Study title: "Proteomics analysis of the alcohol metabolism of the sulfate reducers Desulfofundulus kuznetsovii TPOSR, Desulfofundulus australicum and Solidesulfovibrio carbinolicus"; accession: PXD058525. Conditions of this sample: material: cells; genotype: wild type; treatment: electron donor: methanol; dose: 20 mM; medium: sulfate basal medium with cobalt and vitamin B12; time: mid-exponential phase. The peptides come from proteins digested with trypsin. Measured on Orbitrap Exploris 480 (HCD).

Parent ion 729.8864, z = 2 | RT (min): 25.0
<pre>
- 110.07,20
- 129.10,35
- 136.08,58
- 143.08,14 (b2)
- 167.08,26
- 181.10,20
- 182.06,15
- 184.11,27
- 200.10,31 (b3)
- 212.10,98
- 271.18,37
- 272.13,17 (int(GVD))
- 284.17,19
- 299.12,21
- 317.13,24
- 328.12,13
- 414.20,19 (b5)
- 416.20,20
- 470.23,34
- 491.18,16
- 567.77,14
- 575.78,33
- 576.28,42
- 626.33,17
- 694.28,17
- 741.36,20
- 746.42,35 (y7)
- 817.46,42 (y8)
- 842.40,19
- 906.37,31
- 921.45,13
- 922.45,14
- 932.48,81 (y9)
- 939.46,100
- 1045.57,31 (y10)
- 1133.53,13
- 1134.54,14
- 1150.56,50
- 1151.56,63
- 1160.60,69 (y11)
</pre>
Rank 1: AAGVDIDAGNTLVSR (0.99)
Mods: none; Elemental formula: C60H103N19O23; Theoretical neutral mass: 1457.7474 Da; Precursor error: +7.4 ppm; Intensity explained: 27%; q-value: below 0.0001; Protein match: Phosphoribosylformylglycinamidine cyclo-ligase (purM, A0A4P6HQ43); Residues the ladder does not order: G9-R15